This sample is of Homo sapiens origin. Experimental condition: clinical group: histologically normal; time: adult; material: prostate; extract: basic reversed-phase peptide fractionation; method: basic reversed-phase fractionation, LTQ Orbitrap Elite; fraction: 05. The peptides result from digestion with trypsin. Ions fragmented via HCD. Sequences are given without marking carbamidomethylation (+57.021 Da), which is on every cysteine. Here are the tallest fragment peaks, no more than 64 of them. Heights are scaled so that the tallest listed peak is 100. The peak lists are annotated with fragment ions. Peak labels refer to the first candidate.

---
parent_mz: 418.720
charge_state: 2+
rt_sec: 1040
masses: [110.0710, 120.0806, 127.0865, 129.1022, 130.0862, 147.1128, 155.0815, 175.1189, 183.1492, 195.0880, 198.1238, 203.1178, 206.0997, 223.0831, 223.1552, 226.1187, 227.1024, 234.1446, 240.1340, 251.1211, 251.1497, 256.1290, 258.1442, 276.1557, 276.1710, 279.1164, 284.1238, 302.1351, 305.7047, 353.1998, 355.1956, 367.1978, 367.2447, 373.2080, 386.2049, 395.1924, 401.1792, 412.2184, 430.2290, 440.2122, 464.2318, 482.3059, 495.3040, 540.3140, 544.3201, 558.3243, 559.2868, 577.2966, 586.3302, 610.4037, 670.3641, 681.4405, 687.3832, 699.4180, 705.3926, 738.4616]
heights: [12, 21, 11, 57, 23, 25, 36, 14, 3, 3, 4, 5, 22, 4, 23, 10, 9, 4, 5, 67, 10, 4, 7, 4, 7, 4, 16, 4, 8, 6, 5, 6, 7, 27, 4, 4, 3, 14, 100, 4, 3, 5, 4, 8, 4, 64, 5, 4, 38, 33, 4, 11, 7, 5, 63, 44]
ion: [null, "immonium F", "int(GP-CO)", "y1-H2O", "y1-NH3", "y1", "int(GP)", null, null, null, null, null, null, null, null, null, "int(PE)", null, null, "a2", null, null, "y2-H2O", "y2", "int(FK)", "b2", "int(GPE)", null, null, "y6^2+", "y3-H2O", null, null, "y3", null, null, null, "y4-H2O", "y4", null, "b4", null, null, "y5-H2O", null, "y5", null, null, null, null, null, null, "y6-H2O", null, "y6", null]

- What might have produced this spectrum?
  1) MFKGPEK: 0.99

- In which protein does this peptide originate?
  Metalloproteinase inhibitor 2 (TIMP2, P16035), residues 78 to 84.

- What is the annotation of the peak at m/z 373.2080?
  m/z 373.2080 corresponds to y3, i.e. the last 3 residues (PEK), charge 1+.

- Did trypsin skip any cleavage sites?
  1 altogether: after K3.

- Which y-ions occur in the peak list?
  y1, y2, y3, y4, y5 and y6.